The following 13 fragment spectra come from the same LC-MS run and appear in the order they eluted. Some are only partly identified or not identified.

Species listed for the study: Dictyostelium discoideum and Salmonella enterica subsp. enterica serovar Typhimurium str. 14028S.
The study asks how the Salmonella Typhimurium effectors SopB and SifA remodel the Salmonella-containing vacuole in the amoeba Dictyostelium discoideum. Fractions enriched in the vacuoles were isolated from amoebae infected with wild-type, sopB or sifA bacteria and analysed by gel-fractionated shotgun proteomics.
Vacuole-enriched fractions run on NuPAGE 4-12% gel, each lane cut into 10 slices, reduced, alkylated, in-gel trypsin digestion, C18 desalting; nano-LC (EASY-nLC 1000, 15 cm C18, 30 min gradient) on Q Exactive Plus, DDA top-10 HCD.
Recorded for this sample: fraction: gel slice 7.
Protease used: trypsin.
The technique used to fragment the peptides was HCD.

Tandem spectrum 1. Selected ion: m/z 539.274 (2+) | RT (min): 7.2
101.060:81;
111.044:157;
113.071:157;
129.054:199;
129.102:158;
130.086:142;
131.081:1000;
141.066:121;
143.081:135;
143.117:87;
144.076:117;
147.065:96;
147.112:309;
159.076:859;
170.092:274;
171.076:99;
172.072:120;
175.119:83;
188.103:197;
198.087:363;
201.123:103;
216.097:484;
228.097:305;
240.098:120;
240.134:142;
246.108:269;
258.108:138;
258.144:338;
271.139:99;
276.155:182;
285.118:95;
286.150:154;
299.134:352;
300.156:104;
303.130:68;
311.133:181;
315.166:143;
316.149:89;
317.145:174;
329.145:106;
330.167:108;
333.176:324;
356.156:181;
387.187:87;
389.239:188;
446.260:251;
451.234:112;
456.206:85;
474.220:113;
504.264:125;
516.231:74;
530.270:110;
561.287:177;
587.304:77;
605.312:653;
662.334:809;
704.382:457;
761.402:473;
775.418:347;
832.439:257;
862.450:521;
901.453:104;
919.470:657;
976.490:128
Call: [Carbamidomethyl]-TGSAVTDIEK
Reliability: 60%
Fragment ions:
- y1-H2O, 129.102
- y1-NH3, 130.086
- a1, 131.081
- y1, 147.112
- b1, 159.076
- a2, 188.103
- b2-H2O, 198.087
- int. VT, 201.123
- b2, 216.097
- y2-H2O, 258.144
- y2, 276.155
- b3-H2O, 285.118
- b3, 303.130
- int. GSAV, 315.166
- int. VTD, 316.149
- int. TDI, 330.167
- b4-H2O, 356.156
- int. AVTD, 387.187
- y3, 389.239
- y9-H2O++, 451.234
- y4, 504.264
- parent-H2O++, 530.270
- y5-H2O, 587.304
- y5, 605.312
- y6, 704.382
- y7, 775.418
- y8, 862.450
- y9-H2O, 901.453
- y9, 919.470

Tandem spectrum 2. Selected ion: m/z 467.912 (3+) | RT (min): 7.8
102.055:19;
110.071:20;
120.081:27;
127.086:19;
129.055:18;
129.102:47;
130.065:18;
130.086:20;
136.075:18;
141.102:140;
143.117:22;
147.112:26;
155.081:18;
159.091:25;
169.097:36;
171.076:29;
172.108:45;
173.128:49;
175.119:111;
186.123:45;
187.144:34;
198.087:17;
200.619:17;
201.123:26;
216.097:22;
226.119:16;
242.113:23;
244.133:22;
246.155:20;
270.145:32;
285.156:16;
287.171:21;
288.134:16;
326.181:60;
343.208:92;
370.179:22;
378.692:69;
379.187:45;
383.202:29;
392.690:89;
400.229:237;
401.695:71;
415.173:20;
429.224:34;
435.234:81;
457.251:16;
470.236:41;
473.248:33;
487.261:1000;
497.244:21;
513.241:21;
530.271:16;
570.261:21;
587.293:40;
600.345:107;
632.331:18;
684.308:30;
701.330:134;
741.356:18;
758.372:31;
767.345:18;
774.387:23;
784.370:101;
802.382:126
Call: [Carbamidomethyl]-KTWGGNTLSGPAR
Reliability: 85%
Not ruled out: K[Carbamidomethyl]TWGGNTLSGPAR 5%
Same sequence; the site is what is uncertain.
Calculated mass: 1400.7161 Da; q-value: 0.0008
Fragment ions (best match):
- int. GP-CO, 127.086
- int. PA-CO, 141.102
- int. GP, 155.081
- Imm-W, 159.091
- int. PA, 169.097
- y3++, 172.108
- int. LS-CO, 173.128
- y1, 175.119
- b1, 186.123
- int. NT-H2O, 198.087
- y4++, 200.619
- int. LS, 201.123
- int. NT, 216.097
- int. GPA, 226.119
- int. SGP, 242.113
- y5++, 244.133
- y2, 246.155
- b2-NH3, 270.145
- b2, 287.171
- int. TW, 288.134
- y3-NH3, 326.181
- y3, 343.208
- y4-NH3, 383.202
- b7-H2O++, 392.690
- y4, 400.229
- b7++, 401.695
- int. WGGN, 415.173
- y5-NH3, 470.236
- b3, 473.248
- y5, 487.261
- b4-NH3, 513.241
- b4, 530.271
- b5-NH3, 570.261
- b5, 587.293
- y6, 600.345
- b6-NH3, 684.308
- b6, 701.330
- a7, 774.387
- b7-H2O, 784.370
- b7, 802.382

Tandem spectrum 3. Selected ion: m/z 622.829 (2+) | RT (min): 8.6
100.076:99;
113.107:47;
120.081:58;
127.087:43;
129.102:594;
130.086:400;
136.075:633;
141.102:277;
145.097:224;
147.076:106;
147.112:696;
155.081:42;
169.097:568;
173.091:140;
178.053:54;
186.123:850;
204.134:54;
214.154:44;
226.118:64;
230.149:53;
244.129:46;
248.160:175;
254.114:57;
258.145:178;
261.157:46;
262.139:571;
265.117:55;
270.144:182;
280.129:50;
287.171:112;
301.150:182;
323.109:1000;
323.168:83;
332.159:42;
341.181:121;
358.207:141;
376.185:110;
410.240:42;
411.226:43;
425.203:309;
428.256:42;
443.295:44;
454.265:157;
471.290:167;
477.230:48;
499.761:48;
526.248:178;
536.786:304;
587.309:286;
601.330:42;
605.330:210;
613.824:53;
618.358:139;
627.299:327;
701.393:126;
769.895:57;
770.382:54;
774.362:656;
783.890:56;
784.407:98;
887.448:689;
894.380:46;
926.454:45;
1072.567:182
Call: ATK[Carbamidomethyl]LFTTYDK
Reliability: 90%
Calculated mass: 1243.6449 Da; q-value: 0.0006
Fragment ions:
- Imm-F, 120.081
- y1-H2O, 129.102
- y1-NH3, 130.086
- Imm-Y, 136.075
- a2, 145.097
- y1, 147.112
- b2-H2O, 155.081
- b2, 173.091
- y2-H2O, 244.129
- int. LF, 261.157
- y2, 262.139
- int. TY, 265.117
- int. TK[Carbamidomethyl], 287.171
- b3-NH3, 341.181
- b3, 358.207
- y3, 425.203
- a4, 443.295
- b4-NH3, 454.265
- b4, 471.290
- y4, 526.248
- y8++, 536.786
- y9++, 587.309
- b5-NH3, 601.330
- parent-H2O++, 613.824
- b5, 618.358
- y5, 627.299
- b6-H2O, 701.393
- y6, 774.362
- y7, 887.448
- y8, 1072.567

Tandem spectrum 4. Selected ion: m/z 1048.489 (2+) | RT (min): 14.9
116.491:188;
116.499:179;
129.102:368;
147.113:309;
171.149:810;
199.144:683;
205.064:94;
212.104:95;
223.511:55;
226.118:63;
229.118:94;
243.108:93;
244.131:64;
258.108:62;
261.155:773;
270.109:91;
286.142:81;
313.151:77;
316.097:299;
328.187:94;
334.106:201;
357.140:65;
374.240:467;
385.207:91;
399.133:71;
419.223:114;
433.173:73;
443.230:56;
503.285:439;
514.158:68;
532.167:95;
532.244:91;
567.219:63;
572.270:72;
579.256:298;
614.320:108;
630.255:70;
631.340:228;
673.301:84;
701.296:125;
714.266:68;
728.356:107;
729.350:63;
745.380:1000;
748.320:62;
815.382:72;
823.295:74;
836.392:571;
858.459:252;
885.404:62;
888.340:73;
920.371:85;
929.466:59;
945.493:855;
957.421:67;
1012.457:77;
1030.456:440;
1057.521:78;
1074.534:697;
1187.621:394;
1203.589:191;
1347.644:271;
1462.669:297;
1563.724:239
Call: VVEGM[Oxidation]TDC[Carbamidomethyl]LESLNQELNK as its M+1 isotope
Reliability: 99%
Calculated mass: 2093.9609 Da; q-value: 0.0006
Fragment ions:
- y1-H2O, 129.102
- y1, 147.113
- a2, 171.149
- b2, 199.144
- int. GM[Oxidation], 205.064
- int. VE, 229.118
- int. NQ, 243.108
- y2-NH3, 244.131
- int. QE, 258.108
- y2, 261.155
- int. EGM[Oxidation]-H2O, 316.097
- b3, 328.187
- int. EGM[Oxidation], 334.106
- y3, 374.240
- b4, 385.207
- int. VEGM[Oxidation], 433.173
- y4, 503.285
- b5, 532.244
- y5-NH3, 614.320
- y5, 631.340
- y6-NH3, 728.356
- y6, 745.380
- b7, 748.320
- y7, 858.459
- y8, 945.493
- y9-NH3, 1057.521
- y9, 1074.534
- y10, 1187.621
- y11, 1347.644
- y12, 1462.669
- y13, 1563.724

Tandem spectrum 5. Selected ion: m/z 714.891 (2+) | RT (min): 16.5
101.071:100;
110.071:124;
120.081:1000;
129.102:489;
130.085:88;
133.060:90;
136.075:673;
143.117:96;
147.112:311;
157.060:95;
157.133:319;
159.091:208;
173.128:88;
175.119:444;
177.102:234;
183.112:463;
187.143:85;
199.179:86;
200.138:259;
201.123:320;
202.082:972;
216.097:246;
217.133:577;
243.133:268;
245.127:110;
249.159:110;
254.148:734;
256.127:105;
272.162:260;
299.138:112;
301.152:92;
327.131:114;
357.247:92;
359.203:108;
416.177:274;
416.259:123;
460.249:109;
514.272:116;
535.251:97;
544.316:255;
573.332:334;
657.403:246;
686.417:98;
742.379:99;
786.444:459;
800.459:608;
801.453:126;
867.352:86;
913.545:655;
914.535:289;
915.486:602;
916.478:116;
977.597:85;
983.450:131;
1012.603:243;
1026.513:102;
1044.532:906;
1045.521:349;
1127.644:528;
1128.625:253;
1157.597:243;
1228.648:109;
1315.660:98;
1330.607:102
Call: SNVDVINIITSPR as its M+1 isotope
Reliability: 90%
Calculated mass: 1426.7780 Da
Fragment ions:
- y1, 175.119
- b2, 202.082
- b3, 301.152
- y3, 359.203
- b4, 416.177
- y4, 460.249
- y5, 573.332
- y6, 686.417
- b7, 742.379
- y7, 800.459
- y8, 913.545
- y9, 1012.603
- y10, 1127.644

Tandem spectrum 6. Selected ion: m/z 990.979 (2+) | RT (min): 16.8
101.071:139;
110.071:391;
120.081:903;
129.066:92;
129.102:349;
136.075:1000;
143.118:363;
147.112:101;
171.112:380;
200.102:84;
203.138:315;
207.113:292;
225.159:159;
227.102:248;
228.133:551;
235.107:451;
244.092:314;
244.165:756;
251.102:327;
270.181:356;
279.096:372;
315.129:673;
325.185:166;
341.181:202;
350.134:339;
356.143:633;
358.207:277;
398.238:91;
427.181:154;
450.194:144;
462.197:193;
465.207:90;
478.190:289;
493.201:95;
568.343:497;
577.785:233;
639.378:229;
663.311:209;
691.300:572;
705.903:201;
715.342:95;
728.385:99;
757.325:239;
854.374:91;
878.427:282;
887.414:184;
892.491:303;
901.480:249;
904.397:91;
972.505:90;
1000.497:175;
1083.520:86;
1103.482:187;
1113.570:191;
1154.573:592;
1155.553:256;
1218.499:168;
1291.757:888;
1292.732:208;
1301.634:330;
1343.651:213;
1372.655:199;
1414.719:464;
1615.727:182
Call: GIVQSDKPEEAFAGADYAL
Reliability: 99%
Calculated mass: 1979.9476 Da; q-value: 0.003; Cleavage: one end was not made by the enzyme
Fragment ions:
- Imm-Q, 101.071
- Imm-F, 120.081
- Imm-Y, 136.075
- a2, 143.118
- b2, 171.112
- int. AGA, 200.102
- y2, 203.138
- int. GAD, 244.092
- b3, 270.181
- int. AGAD, 315.129
- int. DKP, 341.181
- int. ADY, 350.134
- int. PEE, 356.143
- b4, 398.238
- int. PEEA, 427.181
- b11++, 577.785
- b14++, 715.342
- b7, 728.385
- b10, 1083.520
- b11, 1154.573
- b12, 1301.634
- b13, 1372.655

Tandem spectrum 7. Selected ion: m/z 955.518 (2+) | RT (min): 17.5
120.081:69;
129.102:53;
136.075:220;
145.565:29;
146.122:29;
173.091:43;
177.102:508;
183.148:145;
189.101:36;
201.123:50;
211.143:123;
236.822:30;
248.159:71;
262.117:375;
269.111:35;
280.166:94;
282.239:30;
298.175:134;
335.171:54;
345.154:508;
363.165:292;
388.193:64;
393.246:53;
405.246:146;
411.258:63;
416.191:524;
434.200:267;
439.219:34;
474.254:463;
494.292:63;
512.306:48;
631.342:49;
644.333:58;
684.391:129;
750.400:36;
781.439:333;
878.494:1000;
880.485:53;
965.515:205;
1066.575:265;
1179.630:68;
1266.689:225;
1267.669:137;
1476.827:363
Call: [Carbamidomethyl]-FGTAPISITSPPPLPETK
Reliability: 75%
Fragment ions:
- Imm-F, 120.081
- y1-H2O, 129.102
- int. TA, 173.091
- a1, 177.102
- int. PI-CO, 183.148
- int. IS, 201.123
- int. PI, 211.143
- y2, 248.159
- b2, 262.117
- int. PIS-H2O, 280.166
- int. PIS, 298.175
- a3, 335.171
- b3-H2O, 345.154
- b3, 363.165
- int. PPPL, 405.246
- int. PISI, 411.258
- b4-H2O, 416.191
- b4, 434.200
- y4, 474.254
- int. PISIT, 512.306
- int. PPPLPE, 631.342
- b6, 644.333
- y6, 684.391
- y7, 781.439
- y8, 878.494
- y9, 965.515
- y10, 1066.575
- y12, 1266.689
- y14, 1476.827

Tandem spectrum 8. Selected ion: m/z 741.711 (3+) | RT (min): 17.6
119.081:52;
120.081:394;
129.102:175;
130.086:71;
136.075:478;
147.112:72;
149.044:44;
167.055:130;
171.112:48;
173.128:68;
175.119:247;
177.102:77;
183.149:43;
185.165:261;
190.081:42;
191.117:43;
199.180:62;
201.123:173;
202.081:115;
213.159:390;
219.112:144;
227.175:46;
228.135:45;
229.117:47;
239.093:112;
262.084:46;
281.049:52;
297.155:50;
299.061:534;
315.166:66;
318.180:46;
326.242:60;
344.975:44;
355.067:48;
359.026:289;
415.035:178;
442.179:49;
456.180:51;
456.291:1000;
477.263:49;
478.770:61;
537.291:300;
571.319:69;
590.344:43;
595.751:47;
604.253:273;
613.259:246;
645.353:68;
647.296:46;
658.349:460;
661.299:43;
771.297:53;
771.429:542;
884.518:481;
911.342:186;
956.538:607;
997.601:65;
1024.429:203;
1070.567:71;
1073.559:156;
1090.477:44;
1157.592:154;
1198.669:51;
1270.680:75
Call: TC[Carbamidomethyl]DKENYINSLLISDPIAR as its M+1 isotope
Reliability: 99%
Calculated mass: 2221.1049 Da; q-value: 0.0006
Fragment ions:
- Imm-Y, 136.075
- int. SL-CO, 173.128
- y1, 175.119
- int. LL-CO, 199.180
- int. SL, 201.123
- int. NS, 202.081
- int. LL, 227.175
- int. IN, 228.135
- b2, 262.084
- int. INS-H2O, 297.155
- int. INS, 315.166
- b7++, 456.180
- y4, 456.291
- y5, 571.319
- b10-H2O++, 604.253
- b10++, 613.259
- y6, 658.349
- y7, 771.429
- y8, 884.518
- b7, 911.342
- y9, 997.601
- b8, 1024.429
- y11, 1198.669

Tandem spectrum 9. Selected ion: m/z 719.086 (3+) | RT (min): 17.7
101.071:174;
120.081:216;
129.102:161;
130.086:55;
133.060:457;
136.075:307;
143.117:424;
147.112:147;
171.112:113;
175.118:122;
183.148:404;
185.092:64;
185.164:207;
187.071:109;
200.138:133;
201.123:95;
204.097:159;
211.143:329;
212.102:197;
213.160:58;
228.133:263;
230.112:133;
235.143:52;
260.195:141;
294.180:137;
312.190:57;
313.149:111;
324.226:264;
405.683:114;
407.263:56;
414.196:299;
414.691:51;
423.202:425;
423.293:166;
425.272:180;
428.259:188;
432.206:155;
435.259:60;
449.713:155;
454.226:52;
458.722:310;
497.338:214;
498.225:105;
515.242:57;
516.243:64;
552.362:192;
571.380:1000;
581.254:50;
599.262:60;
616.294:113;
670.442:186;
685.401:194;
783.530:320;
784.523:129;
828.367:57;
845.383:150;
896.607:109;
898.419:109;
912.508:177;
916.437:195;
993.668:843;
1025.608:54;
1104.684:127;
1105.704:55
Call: QTTTTTQTAVQPILVPTIIK as its M+1 isotope
Reliability: 90%
Calculated mass: 2153.2307 Da; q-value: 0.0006
Fragment ions:
- a1, 101.071
- y1-H2O, 129.102
- y1-NH3, 130.086
- int. AV-CO, 143.117
- y1, 147.112
- int. AV, 171.112
- int. PI-CO, 183.148
- int. LV-CO, 185.164
- int. VQ-CO, 200.138
- int. PI, 211.143
- b2-H2O, 212.102
- int. LV, 213.160
- int. VQ, 228.133
- b2, 230.112
- y2, 260.195
- int. PTI-H2O, 294.180
- int. PTI, 312.190
- b3-H2O, 313.149
- int. PIL, 324.226
- b4-H2O, 414.196
- int. PILV, 423.293
- int. PTII, 425.272
- b4, 432.206
- y9++, 497.338
- b5-H2O, 515.242
- b5-H2O M+1, 516.243
- y10-H2O++, 552.362
- y5, 571.380
- b6-H2O, 616.294
- y6, 670.442
- y7, 783.530
- y8, 896.607
- b9-H2O, 916.437
- y9, 993.668
- y10-NH3, 1104.684

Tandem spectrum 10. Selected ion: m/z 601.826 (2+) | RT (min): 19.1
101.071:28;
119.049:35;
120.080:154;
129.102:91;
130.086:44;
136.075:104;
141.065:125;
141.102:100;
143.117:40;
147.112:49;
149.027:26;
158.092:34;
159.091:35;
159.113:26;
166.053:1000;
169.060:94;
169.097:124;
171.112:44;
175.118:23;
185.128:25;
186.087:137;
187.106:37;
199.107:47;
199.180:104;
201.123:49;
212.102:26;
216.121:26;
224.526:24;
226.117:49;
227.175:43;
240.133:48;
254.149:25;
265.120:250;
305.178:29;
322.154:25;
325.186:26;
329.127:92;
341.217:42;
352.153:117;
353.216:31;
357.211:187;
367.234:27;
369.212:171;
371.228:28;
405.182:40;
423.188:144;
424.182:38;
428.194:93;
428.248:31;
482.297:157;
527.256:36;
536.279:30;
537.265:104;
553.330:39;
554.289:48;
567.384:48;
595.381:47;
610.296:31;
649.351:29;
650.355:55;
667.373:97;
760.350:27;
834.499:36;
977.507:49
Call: ANPTGLLLASVM[Oxidation]
Reliability: 99%
Calculated mass: 1201.6377 Da; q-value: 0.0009; Cleavage: one end was not made by the enzyme
Fragment ions:
- int. GL-CO, 143.117
- a2, 158.092
- int. SV-CO, 159.113
- y1, 166.053
- b2-NH3, 169.060
- int. SV-H2O, 169.097
- int. GL, 171.112
- int. LA, 185.128
- b2, 186.087
- int. SV, 187.106
- int. PT, 199.107
- int. LL-CO, 199.180
- y2-CH4SO, 201.123
- int. NP, 212.102
- int. LL, 227.175
- y2, 265.120
- y3, 352.153
- int. PTGL, 369.212
- int. LASV, 371.228
- y4-H2O, 405.182
- y4, 423.188
- b5-NH3, 424.182
- int. PTGLL, 482.297
- y5, 536.279
- b6-NH3, 537.265
- b6, 554.289
- int. PTGLLL, 595.381
- y6, 649.351
- b7-NH3, 650.355
- b7, 667.373

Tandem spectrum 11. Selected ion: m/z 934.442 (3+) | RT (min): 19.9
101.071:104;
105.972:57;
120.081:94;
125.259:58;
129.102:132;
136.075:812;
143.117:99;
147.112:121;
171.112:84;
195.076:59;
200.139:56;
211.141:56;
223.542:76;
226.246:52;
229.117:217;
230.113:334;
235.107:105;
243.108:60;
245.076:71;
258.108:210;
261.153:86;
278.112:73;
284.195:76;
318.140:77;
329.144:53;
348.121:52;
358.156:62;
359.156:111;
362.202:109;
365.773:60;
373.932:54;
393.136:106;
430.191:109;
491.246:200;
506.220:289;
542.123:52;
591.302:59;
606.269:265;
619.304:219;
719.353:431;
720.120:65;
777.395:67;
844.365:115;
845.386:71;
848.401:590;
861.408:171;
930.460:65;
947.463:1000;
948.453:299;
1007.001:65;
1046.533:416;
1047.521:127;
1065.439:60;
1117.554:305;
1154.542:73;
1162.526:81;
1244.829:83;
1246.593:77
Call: IDYNLNQTEAYTQEAVVEIDETNK as its M+1 isotope
Reliability: 98%
Calculated mass: 2799.3087 Da; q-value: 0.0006
Fragment ions:
- Imm-Q, 101.071
- y1-H2O, 129.102
- Imm-Y, 136.075
- int. AV-CO, 143.117
- y1, 147.112
- int. AV, 171.112
- b2, 229.117
- int. QT, 230.113
- int. AY, 235.107
- int. NQ, 243.108
- int. DE, 245.076
- int. QE, 258.108
- y2, 261.153
- int. YN, 278.112
- int. QEA, 329.144
- int. EID, 358.156
- int. QTE, 359.156
- y3, 362.202
- int. DYN, 393.136
- int. QTEA, 430.191
- y4, 491.246
- b4, 506.220
- y5, 606.269
- b5, 619.304
- y6, 719.353
- b7-NH3, 844.365
- y7, 848.401
- b7, 861.408
- y8, 947.463
- y9, 1046.533
- y10, 1117.554
- b10, 1162.526
- y11, 1246.593

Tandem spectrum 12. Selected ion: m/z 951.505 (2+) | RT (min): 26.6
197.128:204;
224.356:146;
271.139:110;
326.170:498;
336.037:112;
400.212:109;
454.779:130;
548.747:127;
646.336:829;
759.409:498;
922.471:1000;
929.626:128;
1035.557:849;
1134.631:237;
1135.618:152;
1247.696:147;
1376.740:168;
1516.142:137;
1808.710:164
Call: DVDPVELVLYLPTLC[Carbamidomethyl]R
Reliability: 90%
Calculated mass: 1900.9968 Da; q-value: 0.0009; Cleavage: one end was not made by the enzyme
Fragment ions:
- int. PV, 197.128
- int. PVE, 326.170
- y5, 646.336
- y6, 759.409
- y7, 922.471
- y8, 1035.557
- y9, 1134.631
- y10, 1247.696
- y11, 1376.740

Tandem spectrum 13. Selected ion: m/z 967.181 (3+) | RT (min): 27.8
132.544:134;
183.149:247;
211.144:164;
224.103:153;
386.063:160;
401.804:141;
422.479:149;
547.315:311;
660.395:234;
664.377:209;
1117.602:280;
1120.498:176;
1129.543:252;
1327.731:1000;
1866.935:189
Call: VPIEWEIFDISGGQPISQELIASITR as its M+1 isotope
Reliability: 60%
Fragment ions:
- y5, 547.315
- y6, 660.395
- y12++, 664.377
- y10, 1117.602
- b9, 1129.543
- y12, 1327.731
- y18-H2O, 1866.935